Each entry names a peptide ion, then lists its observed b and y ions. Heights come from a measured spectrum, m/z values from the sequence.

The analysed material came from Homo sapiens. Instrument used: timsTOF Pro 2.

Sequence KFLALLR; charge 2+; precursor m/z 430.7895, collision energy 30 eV
585.41|100(y5) 732.48|49(y6) 460.29|34(b4) 389.25|29(b3) 276.17|25(b2) 573.38|23(b5) 288.20|21(y2) 472.32|21(y4)
401.29|13(y3)

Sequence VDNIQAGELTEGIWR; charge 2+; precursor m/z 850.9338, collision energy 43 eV
761.39|100(y6) 641.33|67(b6) 361.20|62(y2) 1259.64|62(y11) 442.23|61(b4) 660.35|60(y5) 329.15|57(b3) 531.30|49(y4)
1060.54|44(y9) 1131.58|43(y10) 940.47|38(b9) 1003.52|26(y8) 1372.72|23(y12) 570.29|12(b5) 874.48|8(y7)

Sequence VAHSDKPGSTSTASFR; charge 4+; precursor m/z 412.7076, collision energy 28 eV
584.78|100(b12²⁺) 409.22|78(y3) 792.40|71(b8) 480.26|63(y4) 739.36|54(y14²⁺) 627.31|48(y12²⁺) 668.34|47(y6) 322.19|42(y2)
510.23|35(b5) 581.30|23(y5)

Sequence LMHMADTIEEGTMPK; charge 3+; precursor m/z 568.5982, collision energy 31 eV
791.36|100(y7) 584.27|60(b5) 800.34|60(b7) 699.30|47(b6) 382.19|46(b3) 913.43|45(b8) 662.32|42(y6) 533.28|36(y5)
476.25|18(y4) 1005.49|17(y9) 375.21|10(y3) 513.23|10(b4)

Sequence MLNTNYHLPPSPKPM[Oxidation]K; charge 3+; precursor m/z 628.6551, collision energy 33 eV
820.42|100(y14²⁺) 763.40|68(y13²⁺) 655.85|61(y11²⁺) 712.87|60(y12²⁺) 505.79|59(y9²⁺) 542.77|55(b9²⁺) 591.29|55(b10²⁺) 437.70|52(b7²⁺)
449.25|50(y8²⁺) 987.47|48(b8) 1010.57|44(y9) 874.39|42(b7) 800.43|40(y7) 616.35|38(y5) 897.49|35(y8) 1147.63|35(y10)
245.13|31(b2) 294.15|30(y2) 703.38|29(y6) 391.20|23(y3) 876.96|20(y15²⁺) 574.27|19(b5) 494.24|14(b8²⁺) 737.33|14(b6)
683.33|6(b12²⁺)

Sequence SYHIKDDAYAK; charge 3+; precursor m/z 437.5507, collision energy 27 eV
501.25|100(b4) 465.72|97(b8²⁺) 612.31|84(y10²⁺) 405.70|70(y7²⁺) 530.77|68(y9²⁺) 430.20|67(b7²⁺) 462.25|51(y8²⁺) 682.30|45(y6)
744.37|45(b6) 388.16|44(b3) 452.25|39(y4) 567.28|39(y5) 923.48|30(y8) 810.40|26(y7)

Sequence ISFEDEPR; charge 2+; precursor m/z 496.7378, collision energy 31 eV
879.38|100(y7) 792.35|68(y6) 645.28|61(y5) 516.24|29(y4) 272.17|25(y2) 401.21|14(y3)

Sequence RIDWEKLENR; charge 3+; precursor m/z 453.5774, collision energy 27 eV
330.20|100(y5²⁺) 531.29|84(y4) 659.38|75(y5) 418.20|66(y3) 471.26|65(b7²⁺) 571.30|60(b4) 289.16|58(y2) 394.72|53(y6²⁺)
487.76|52(y7²⁺) 700.34|51(b5) 385.22|42(b3) 270.19|39(b2) 828.44|34(b6) 941.52|29(b7) 545.27|15(y8²⁺) 788.43|6(y6)

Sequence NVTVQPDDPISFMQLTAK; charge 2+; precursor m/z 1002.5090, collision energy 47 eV
1135.62|100(y10) 542.29|69(b5) 754.37|67(b7) 1250.64|64(y11) 925.48|61(y8) 214.12|61(b2) 315.17|58(b3) 869.40|55(b8)
432.28|54(y4) 1462.72|50(y13) 1365.67|49(y12) 1590.78|44(y14) 1689.85|40(y15) 838.45|39(y7) 691.38|31(y6) 1079.54|28(b10)
1685.82|19(b15) 414.23|8(b4)